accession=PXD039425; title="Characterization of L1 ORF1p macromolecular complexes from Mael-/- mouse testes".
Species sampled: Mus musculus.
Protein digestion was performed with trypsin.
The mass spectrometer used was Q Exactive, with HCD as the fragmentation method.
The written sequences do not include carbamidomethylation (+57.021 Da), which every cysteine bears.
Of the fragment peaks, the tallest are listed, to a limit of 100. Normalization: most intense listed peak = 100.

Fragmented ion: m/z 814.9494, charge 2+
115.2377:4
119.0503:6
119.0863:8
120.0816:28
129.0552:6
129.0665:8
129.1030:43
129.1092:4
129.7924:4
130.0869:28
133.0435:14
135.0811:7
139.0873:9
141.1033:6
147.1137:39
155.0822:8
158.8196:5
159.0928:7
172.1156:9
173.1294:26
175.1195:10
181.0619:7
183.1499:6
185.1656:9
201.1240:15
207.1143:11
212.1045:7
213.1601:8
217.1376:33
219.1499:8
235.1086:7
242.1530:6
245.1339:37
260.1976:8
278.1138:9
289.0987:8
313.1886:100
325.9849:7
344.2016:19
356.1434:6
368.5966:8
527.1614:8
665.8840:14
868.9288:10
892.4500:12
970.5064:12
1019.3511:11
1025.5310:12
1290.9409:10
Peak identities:
120.0816	imm F
129.1030	y1-18
130.0869	y1-17
147.1137	y1
217.1376	a2
245.1339	b2
260.1976	y2
344.2016	b3
1025.5310	y9
Sequence: MLVFLGHTNVEQIK
Match probability: 0.90
PTMs: none
Molecular formula: C74H121N19O20S
Precursor mass error: +5.3 ppm
Share of listed intensity explained: 36%
Backbone bonds with an ion: 5 of 13
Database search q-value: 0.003
Organism: Mus musculus
Measured neutral mass: 1627.884 Da